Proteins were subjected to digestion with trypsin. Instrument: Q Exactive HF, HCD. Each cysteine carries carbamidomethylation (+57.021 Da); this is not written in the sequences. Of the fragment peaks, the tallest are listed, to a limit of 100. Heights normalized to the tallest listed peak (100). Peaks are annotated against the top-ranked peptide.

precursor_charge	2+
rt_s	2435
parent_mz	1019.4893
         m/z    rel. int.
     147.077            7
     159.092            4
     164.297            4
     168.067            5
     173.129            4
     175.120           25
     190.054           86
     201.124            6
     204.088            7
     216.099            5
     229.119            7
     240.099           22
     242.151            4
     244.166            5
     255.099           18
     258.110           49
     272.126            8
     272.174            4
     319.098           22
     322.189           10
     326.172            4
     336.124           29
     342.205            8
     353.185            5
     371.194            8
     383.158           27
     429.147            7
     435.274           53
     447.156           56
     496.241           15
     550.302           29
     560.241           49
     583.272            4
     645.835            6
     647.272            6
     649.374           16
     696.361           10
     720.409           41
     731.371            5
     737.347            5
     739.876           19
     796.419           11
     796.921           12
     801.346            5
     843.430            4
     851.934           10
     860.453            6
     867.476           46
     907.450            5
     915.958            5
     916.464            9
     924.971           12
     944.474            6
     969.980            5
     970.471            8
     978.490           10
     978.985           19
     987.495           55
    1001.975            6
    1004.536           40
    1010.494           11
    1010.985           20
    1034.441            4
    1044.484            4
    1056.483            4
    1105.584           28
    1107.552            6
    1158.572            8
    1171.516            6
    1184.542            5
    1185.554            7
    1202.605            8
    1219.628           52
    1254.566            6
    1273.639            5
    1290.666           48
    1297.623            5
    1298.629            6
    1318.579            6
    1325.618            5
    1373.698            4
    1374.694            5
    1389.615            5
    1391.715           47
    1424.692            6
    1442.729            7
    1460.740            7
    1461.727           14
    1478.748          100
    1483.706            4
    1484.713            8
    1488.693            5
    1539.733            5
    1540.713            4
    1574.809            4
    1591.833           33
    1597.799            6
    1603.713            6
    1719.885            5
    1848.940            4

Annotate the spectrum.
ion	m/z
y1+	175.120
y2+	322.189
y3+	435.274
y4+	550.302
y5+	649.374
y6+	720.409
y7+	867.476
y8+	1004.536
y9+	1105.584
y10+	1219.628
y11+	1290.666
y11++	645.835
y12+	1391.715
y12++	696.361
y13+	1478.748
y13++	739.876
y14+	1591.833
y14++	796.419
y15+	1719.885
y15++	860.453
y16+	1848.940
y16++	924.971
b1+	190.054
b2+	319.098
b3+	447.156
b4+	560.241
b5+	647.272
b10+	1171.516
b11+	1318.579
b12+	1389.615
b13+	1488.693
b14+	1603.713
y10-NH3+	1202.605
y11-NH3+	1273.639
y12-H2O+	1373.698
y12-NH3+	1374.694
y13-H2O+	1460.740
y13-NH3+	1461.727
y14-NH3+	1574.809
y15-NH3++	851.934
y16-H2O++	915.958
y16-NH3++	916.464
b2-CH4SO+	255.099
b3-CH4SO+	383.158
b3-H2O+	429.147
b4-CH4SO+	496.241
b5-CH4SO+	583.272
b7-H2O+	801.346
b12-CH4SO+	1325.618
b13-CH4SO+	1424.692
parent-CH4SO++	987.495
parent-H2O++	1010.494
parent-NH3++	1010.985
int(LS-CO)	173.129
int(LS)	201.124
int(NT)	216.099
int(DL)	229.119
int(EQ-H2O)	240.099
int(QL)	242.151
int(EQ)	258.110
int(EQL-H2O)	353.185
int(EQL)	371.194
y14++ 13C	796.921

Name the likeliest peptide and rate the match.
(ac)-M(ox)EQLSTANTHFAVDLFR 0.90

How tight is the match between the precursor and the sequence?
The mass error is +0.7 ppm, as the calculated m/z is 1019.4886.

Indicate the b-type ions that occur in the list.
b1, b2, b3, b4, b5, b10, b11, b12, b13 and b14.

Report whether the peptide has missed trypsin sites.
No, none.